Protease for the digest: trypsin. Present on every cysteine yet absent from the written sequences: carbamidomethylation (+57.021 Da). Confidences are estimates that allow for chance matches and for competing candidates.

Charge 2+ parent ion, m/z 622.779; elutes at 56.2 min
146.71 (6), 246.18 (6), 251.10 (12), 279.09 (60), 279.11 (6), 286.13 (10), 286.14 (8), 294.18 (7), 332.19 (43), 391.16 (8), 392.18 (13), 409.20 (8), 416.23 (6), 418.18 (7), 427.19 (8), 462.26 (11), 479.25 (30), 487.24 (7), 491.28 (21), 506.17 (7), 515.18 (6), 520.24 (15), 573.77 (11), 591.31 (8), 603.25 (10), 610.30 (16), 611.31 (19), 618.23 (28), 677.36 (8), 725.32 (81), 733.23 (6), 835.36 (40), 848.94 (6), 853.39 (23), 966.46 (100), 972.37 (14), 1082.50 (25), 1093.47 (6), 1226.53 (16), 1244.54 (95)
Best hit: YDLQDMFGAGK
Reliability: very strong
Modifications: none
Elemental formula: C55H81N13O18S
Calculated mass: 1243.5543 Da
Intensity explained: 70%
Precursor neutral mass: 1243.543 Da
Interpreted peaks:
mz,ion
332.19,y4
479.25,y5 +F
610.30,y6 +M
725.32,y7 +D
853.39,y8 +Q
427.19,y8^2
966.46,y9 +L
279.09,b2 +YD
392.18,b3 +L
520.24,b4 +Q
835.36,y8-H2O
418.18,y8-H2O^2
618.23,b5-NH3
251.10,a2
1244.54,precursor